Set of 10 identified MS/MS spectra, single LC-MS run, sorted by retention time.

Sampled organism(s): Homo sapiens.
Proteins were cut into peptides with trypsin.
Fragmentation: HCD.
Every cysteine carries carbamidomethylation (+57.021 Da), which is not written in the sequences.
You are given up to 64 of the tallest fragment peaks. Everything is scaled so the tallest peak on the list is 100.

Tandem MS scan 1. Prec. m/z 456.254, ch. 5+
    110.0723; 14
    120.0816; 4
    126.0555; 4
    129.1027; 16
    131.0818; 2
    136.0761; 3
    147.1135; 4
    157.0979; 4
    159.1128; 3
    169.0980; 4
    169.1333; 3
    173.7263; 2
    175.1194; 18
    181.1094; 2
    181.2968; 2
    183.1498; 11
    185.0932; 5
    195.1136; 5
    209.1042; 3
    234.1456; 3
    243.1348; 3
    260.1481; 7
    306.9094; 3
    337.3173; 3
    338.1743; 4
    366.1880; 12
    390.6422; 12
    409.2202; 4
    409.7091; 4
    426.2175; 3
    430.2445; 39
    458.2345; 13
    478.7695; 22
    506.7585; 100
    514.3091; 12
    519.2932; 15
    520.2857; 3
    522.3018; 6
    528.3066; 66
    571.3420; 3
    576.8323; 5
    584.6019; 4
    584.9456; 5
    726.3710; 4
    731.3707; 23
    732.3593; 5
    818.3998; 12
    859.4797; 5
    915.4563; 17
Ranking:
1. KKHPPAEAPVPIPPSPDTKDR (almost certain)
Mods: none; Chemical formula: C102H165N29O30; Cleavages seen: 11 of 20; Precursor neutral mass: 2276.234 Da
Explained peaks: 110.07 -> imm(H) | 129.10 -> b2++ | 157.10 -> int. PS-CO | 169.10 -> int. PA | 175.12 -> y1+ | 185.09 -> int. PS | 195.11 -> int. PP | 260.15 -> y4++ | 338.17 -> y9+++ | 366.19 -> y6++ | 409.71 -> y7++ | 430.24 -> b8++ | 458.23 -> y8++ | 478.77 -> b9++ | 506.76 -> y9++ | 519.29 -> y4+ | 528.31 -> b10++ | 571.34 -> b5-NH3+ | 576.83 -> b11++ | 731.37 -> y6+ | 818.40 -> y7+ | 859.48 -> b8+ | 915.46 -> y8+

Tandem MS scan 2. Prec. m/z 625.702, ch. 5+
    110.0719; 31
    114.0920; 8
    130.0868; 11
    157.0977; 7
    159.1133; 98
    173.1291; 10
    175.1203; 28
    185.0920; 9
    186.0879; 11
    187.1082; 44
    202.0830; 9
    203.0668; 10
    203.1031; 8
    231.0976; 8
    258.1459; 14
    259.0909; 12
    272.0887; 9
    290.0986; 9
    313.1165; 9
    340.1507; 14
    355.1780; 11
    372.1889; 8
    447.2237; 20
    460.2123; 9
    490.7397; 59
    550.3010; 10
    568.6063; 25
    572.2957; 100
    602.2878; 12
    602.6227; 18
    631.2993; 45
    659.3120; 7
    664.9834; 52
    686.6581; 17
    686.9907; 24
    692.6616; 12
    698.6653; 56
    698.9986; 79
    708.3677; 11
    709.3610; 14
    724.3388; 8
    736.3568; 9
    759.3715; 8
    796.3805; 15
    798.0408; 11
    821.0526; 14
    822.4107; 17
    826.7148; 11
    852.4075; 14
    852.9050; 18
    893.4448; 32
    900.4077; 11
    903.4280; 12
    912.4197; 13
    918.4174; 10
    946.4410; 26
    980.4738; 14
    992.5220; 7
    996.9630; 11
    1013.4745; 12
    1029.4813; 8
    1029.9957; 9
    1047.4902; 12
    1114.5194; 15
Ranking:
1. SVANSGLSDSLTTSTPRPSNGDSPSHPYHR (almost certain)
Mods: none; Chemical formula: C129H202N42O49; Cleavages seen: 15 of 29; Precursor neutral mass: 3123.474 Da
Explained peaks: 110.07 -> imm(H) | 157.10 -> int. PS-CO | 159.11 -> a2+ | 175.12 -> y1+ | 185.09 -> int. PS | 186.09 -> int. AN | 187.11 -> b2+ | 202.08 -> int. NS | 203.07 -> int. SD | 203.10 -> int. TT | 258.15 -> b3+ | 272.09 -> int. SDS-H2O | 290.10 -> int. SDS | 355.18 -> y5++ | 372.19 -> b4+ | 447.22 -> y7++ | 490.74 -> y8++ | 568.61 -> y15+++ | 572.30 -> y4+ | 602.29 -> y16+++ | 602.62 -> y16+++ iso1 | 631.30 -> y17+++ | 664.98 -> y18+++ | 698.67 -> y19+++ | 699.00 -> y19+++ iso1 | 709.36 -> y5+ | 736.36 -> y20+++ | 796.38 -> y6+ | 852.41 -> y15++ | 852.91 -> y15++ iso1 | 893.44 -> y7+ | 900.41 -> b10-H2O+ | 918.42 -> b10+ | 946.44 -> y17++ | 980.47 -> y8+ | 996.96 -> y18++ | 1047.49 -> y19++

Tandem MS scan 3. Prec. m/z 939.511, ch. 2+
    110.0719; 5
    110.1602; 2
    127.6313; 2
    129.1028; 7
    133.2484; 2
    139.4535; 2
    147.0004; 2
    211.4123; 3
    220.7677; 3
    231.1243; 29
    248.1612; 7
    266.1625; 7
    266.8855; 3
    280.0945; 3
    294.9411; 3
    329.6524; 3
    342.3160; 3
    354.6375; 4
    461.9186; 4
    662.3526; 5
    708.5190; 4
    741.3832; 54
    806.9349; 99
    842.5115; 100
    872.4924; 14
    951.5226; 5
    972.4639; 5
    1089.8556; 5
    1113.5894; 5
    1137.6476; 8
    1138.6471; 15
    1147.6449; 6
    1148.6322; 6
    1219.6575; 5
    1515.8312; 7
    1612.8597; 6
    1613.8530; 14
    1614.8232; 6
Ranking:
1. KHPPAEAPVPIPPSPDTK (highly likely)
Mods: none; Chemical formula: C86H136N22O25; Cleavages seen: 6 of 17; Precursor neutral mass: 1877.007 Da
Explained peaks: 110.07 -> imm(H) | 129.10 -> y1-H2O+ | 248.16 -> y2+ | 266.16 -> b2+ | 741.38 -> y7+ | 806.93 -> y16++ | 951.52 -> y9+ | 1137.65 -> b11+ | 1147.64 -> y11+ | 1515.83 -> b15+ | 1612.86 -> y16+ | 1613.85 -> b16-NH3+

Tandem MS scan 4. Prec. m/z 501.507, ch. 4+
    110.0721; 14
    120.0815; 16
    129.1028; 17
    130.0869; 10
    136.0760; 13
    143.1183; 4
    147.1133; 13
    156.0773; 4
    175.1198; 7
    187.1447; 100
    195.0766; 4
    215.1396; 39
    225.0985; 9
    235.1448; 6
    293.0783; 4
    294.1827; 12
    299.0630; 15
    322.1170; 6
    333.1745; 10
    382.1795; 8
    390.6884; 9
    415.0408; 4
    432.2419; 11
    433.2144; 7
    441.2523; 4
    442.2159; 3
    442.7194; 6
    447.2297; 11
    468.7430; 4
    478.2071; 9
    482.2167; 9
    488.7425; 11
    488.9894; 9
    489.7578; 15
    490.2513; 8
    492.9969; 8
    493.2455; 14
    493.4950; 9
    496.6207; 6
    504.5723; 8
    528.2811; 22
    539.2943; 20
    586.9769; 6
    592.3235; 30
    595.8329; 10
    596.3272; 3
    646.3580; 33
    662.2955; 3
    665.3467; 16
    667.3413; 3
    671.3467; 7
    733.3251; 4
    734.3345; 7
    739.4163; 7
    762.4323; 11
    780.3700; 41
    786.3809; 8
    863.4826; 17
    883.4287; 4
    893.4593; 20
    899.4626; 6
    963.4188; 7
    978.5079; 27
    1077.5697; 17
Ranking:
1. NPDARPSASTLLN(deam)HSFFK (highly likely)
Mods: deamidation on N13; Chemical formula: C89H135N25O28; Cleavages seen: 7 of 17; Precursor neutral mass: 2001.999 Da
Explained peaks: 110.07 -> imm(H) | 120.08 -> imm(F) | 129.10 -> y1-H2O+ | 130.09 -> y1-NH3+ | 147.11 -> y1+ | 195.08 -> b2-NH3+ | 294.18 -> y2+ | 333.17 -> y5++ | 382.18 -> y6-NH3++ | 390.69 -> y6++ | 441.25 -> y3+ | 447.23 -> y7++ | 528.28 -> y4+ | 665.35 -> y5+ | 780.37 -> y6+ | 893.46 -> y7+

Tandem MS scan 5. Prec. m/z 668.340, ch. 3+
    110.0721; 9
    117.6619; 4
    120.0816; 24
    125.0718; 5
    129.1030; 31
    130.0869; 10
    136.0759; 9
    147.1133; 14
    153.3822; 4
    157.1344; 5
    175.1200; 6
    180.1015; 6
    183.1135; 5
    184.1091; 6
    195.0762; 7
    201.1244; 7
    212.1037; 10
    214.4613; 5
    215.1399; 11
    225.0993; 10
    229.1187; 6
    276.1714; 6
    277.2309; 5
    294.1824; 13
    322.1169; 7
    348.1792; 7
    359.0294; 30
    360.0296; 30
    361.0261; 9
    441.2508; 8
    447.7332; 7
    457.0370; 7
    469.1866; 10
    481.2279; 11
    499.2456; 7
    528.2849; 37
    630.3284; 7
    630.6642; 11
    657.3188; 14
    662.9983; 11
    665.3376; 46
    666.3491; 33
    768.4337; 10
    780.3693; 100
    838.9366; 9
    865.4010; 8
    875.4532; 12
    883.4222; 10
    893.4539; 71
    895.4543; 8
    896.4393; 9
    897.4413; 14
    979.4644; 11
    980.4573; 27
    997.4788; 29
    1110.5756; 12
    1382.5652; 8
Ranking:
1. NPDARPSASTLLN(deam)HSFFK (almost certain)
Mods: deamidation on N13; Chemical formula: C89H135N25O28; Cleavages seen: 12 of 17; Precursor neutral mass: 2001.998 Da
Explained peaks: 110.07 -> imm(H) | 120.08 -> imm(F) | 129.10 -> y1-H2O+ | 130.09 -> y1-NH3+ | 147.11 -> y1+ | 184.11 -> a2+ | 195.08 -> b2-NH3+ | 201.12 -> int. LN(deam)-CO | 212.10 -> b2+ | 215.14 -> int. TL | 225.10 -> int. HS | 229.12 -> int. LN(deam) | 276.17 -> y2-H2O+ | 294.18 -> y2+ | 441.25 -> y3+ | 499.25 -> b10++ | 528.28 -> y4+ | 630.33 -> y17+++ | 630.66 -> y17+++ iso1 | 665.34 -> y5+ | 780.37 -> y6+ | 838.94 -> y15++ | 875.45 -> y7-H2O+ | 893.45 -> y7+ | 896.44 -> b9+ | 979.46 -> b10-H2O+ | 980.46 -> b10-NH3+ | 997.48 -> b10+ | 1110.58 -> b11+

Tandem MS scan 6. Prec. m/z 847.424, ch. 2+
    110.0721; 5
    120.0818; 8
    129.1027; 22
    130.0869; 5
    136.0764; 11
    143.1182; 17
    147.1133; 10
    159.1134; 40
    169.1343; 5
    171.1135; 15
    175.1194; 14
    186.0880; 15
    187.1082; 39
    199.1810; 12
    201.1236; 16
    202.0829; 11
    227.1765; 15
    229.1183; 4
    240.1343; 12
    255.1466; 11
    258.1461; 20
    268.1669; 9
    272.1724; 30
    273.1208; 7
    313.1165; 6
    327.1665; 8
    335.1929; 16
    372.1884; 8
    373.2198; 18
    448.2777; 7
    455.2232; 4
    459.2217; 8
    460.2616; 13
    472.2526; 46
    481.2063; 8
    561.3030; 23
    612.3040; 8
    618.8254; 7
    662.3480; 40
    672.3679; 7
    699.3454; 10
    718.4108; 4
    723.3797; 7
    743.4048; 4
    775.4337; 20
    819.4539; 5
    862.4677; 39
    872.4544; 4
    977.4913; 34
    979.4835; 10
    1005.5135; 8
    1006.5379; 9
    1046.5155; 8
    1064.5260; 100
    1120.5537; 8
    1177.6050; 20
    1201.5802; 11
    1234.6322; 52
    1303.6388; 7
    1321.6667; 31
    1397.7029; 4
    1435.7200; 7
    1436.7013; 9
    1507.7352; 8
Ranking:
1. SVANSGLSDSLTTSTPR with an M+1 precursor (highly likely)
Mods: none; Chemical formula: C68H117N21O29; Cleavages seen: 14 of 16; Precursor neutral mass: 1692.833 Da (M+1 peak)
Explained peaks: 143.12 -> int. VA-CO | 159.11 -> a2+ | 171.11 -> int. VA | 175.12 -> y1+ | 186.09 -> int. AN | 187.11 -> b2+ | 201.12 -> int. LS | 202.08 -> int. NS | 240.13 -> b3-H2O+ | 255.15 -> y2-NH3+ | 258.15 -> b3+ | 272.17 -> y2+ | 273.12 -> int. ANS | 372.19 -> b4+ | 373.22 -> y3+ | 459.22 -> b5+ | 561.30 -> y5+ | 612.30 -> b7-NH3+ | 662.35 -> y6+ | 775.43 -> y7+ | 862.47 -> y8+ | 977.49 -> y9+ | 1046.52 -> y10-H2O+ | 1064.53 -> y10+ | 1177.61 -> y11+ | 1234.63 -> y12+ | 1303.64 -> y13-H2O+ | 1321.67 -> y13+ | 1435.72 -> y14+

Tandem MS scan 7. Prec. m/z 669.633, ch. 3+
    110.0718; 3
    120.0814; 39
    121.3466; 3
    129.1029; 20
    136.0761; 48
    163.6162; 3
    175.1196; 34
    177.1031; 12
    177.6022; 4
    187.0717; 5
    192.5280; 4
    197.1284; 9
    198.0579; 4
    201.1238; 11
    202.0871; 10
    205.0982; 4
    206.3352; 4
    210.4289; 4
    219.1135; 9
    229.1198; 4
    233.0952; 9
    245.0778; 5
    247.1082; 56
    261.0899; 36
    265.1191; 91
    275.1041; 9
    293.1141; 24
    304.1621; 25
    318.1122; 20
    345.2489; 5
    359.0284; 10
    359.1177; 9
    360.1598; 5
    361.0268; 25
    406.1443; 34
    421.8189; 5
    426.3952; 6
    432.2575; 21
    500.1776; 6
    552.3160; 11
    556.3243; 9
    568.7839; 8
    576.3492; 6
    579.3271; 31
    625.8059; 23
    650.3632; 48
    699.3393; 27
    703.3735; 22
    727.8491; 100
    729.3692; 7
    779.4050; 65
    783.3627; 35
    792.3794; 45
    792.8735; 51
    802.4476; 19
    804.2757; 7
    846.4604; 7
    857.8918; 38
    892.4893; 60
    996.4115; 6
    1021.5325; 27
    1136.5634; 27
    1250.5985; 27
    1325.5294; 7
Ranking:
1. Q(deam)YMEGFNDELEAFKER (almost certain)
Mods: deamidation on Q1; Chemical formula: C88H127N21O31S; Cleavages seen: 14 of 15; Precursor neutral mass: 2005.877 Da
Explained peaks: 120.08 -> imm(F) | 136.08 -> imm(Y) | 175.12 -> y1+ | 177.10 -> int. GF-CO | 187.07 -> int. EG | 205.10 -> int. GF | 219.11 -> int. AF | 233.10 -> int. ME-CO | 245.08 -> int. DE | 261.09 -> int. ME | 265.12 -> a2+ | 275.10 -> b2-H2O+ | 293.11 -> b2+ | 304.16 -> y2+ | 318.11 -> int. MEG | 359.12 -> int. NDE | 406.14 -> b3-H2O+ | 432.26 -> y3+ | 568.78 -> y9++ | 579.33 -> y4+ | 625.81 -> y10++ | 650.36 -> y5+ | 699.34 -> y11++ | 727.85 -> y12++ | 779.41 -> y6+ | 783.36 -> y13-H2O++ | 792.38 -> y13++ | 857.89 -> y14++ | 892.49 -> y7+ | 1021.53 -> y8+ | 1136.56 -> y9+ | 1250.60 -> y10+

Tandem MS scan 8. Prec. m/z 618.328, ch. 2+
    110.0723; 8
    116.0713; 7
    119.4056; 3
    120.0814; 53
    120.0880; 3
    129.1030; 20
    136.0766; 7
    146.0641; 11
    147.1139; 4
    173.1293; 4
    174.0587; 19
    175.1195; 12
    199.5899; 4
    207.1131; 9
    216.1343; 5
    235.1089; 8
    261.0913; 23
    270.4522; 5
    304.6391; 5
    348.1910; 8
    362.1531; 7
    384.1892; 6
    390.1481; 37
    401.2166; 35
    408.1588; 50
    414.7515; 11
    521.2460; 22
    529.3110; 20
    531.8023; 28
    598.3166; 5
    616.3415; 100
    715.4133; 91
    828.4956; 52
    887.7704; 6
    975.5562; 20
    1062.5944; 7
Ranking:
1. (ac)-MSFLVSKPER (almost certain)
Mods: acetylation on the N-terminus; Chemical formula: C55H90N14O16S; Cleavages seen: 8 of 9; Precursor neutral mass: 1234.641 Da
Explained peaks: 120.08 -> imm(F) | 146.06 -> a1+ | 174.06 -> b1+ | 175.12 -> y1+ | 207.11 -> int. SF-CO | 216.13 -> int. SK | 235.11 -> int. SF | 261.09 -> b2+ | 348.19 -> int. SFL | 384.19 -> y3-NH3+ | 390.15 -> b3-H2O+ | 401.22 -> y3+ | 408.16 -> b3+ | 414.75 -> y7++ | 521.25 -> b4+ | 529.31 -> y4+ | 531.80 -> y9++ | 616.34 -> y5+ | 715.41 -> y6+ | 828.50 -> y7+ | 975.56 -> y8+ | 1062.59 -> y9+

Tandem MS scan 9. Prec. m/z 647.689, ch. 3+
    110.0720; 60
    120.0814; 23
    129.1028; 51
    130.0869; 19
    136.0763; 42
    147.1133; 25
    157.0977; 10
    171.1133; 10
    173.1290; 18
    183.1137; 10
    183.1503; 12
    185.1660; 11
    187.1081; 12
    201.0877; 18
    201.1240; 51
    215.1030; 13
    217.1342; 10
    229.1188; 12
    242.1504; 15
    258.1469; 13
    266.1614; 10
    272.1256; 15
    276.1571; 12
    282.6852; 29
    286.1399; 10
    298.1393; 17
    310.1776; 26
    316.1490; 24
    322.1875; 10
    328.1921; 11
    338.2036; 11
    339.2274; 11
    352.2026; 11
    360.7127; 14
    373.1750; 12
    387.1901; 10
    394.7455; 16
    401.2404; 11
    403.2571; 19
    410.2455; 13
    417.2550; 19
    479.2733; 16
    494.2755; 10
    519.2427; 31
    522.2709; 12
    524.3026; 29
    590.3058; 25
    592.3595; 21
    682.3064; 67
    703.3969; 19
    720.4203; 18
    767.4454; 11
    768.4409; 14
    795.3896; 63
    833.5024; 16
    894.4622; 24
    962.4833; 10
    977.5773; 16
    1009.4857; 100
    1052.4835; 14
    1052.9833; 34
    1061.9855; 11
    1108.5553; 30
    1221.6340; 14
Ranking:
1. HKNVIQLVDVLYNEEK (almost certain)
Mods: none; Chemical formula: C87H141N23O27; Cleavages seen: 12 of 15; Precursor neutral mass: 1940.045 Da
Explained peaks: 110.07 -> imm(H) | 129.10 -> y1-H2O+ | 130.09 -> y1-NH3+ | 136.08 -> imm(Y) | 147.11 -> y1+ | 187.11 -> int. VD-CO | 215.10 -> int. VD | 242.15 -> int. IQ | 258.15 -> y2-H2O+ | 266.16 -> b2+ | 276.16 -> y2+ | 360.71 -> b6++ | 387.19 -> y3-H2O+ | 417.26 -> b7++ | 479.27 -> b4+ | 519.24 -> y4+ | 524.30 -> b9++ | 592.36 -> b5+ | 682.31 -> y5+ | 703.40 -> b6-NH3+ | 720.42 -> b6+ | 795.39 -> y6+ | 833.50 -> b7+ | 894.46 -> y7+ | 1009.49 -> y8+ | 1108.56 -> y9+ | 1221.63 -> y10+

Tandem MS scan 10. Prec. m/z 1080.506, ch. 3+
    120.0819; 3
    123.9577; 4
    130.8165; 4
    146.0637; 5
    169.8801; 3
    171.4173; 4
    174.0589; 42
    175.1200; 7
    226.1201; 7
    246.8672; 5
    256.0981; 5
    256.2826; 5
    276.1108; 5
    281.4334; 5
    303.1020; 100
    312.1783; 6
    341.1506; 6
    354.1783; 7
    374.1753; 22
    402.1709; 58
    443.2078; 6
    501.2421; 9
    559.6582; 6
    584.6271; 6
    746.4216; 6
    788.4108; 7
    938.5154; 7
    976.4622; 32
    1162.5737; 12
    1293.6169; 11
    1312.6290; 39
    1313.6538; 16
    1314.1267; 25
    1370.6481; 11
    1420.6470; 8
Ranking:
1. (ac)-MEVVDPQQLGMFTEGELMSVGMDTFIHR (highly likely)
Mods: acetylation on the N-terminus; Chemical formula: C140H219N35O45S4; Cleavages seen: 11 of 27; Precursor neutral mass: 3238.496 Da
Explained peaks: 120.08 -> imm(F) | 146.06 -> a1+ | 174.06 -> b1+ | 175.12 -> y1+ | 226.12 -> int. PQ | 303.10 -> b2+ | 312.18 -> y2+ | 354.18 -> int. PQQ | 374.18 -> a3+ | 402.17 -> b3+ | 501.24 -> b4+ | 788.41 -> y6+ | 976.46 -> y8+ | 1162.57 -> y10+ | 1293.62 -> y11+ | 1312.63 -> y23++